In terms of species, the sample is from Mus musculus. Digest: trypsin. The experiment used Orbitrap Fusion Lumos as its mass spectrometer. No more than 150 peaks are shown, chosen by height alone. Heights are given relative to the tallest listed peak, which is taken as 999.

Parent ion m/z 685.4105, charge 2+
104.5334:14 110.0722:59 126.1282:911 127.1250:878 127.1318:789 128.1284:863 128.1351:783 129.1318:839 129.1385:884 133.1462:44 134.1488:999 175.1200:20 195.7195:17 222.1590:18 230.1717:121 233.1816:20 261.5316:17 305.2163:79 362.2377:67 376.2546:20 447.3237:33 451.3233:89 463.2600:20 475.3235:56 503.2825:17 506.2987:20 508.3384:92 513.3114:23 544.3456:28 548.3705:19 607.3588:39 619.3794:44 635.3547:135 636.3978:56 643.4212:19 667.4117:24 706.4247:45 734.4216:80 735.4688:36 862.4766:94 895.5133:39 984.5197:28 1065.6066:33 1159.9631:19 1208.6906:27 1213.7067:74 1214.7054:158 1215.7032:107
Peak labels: y_1 +K[+304.2071] 451.32, y_2 +G 508.34, y_3 +Q 636.40, y_4 +V 735.47, y_5 +C[+57.0215] 895.51, b_1 +[+304.2071]-G 362.24, b_2 +L 475.32, b_3 +C[+57.0215] 635.35, b_4 +V 734.42, b_5 +Q 862.48, y_3-NH3 619.38, a_2 447.32, a_3 607.36, a_4 706.42, whole tag 305.22, tag reporter 126.13, tag reporter 127.13, tag reporter 127.13, tag reporter 128.13, tag reporter 128.14, tag reporter 129.13, tag reporter 129.14, tag reporter 133.15, tag reporter 134.15
Hits:
#1 [+304.2071]-GLC[+57.0215]VQGK[+304.2071]: near certain
Elemental formula: C47[13C]14H106N12[15N]4O16S | Precursor error: +1.5 ppm | Cleavages seen: 6 of 6 | Protein: Tenascin (Tnc, Q80YX1) | Residues: 447-453 | Observed mass: 1368.806 Da | Stretches of unproven order: none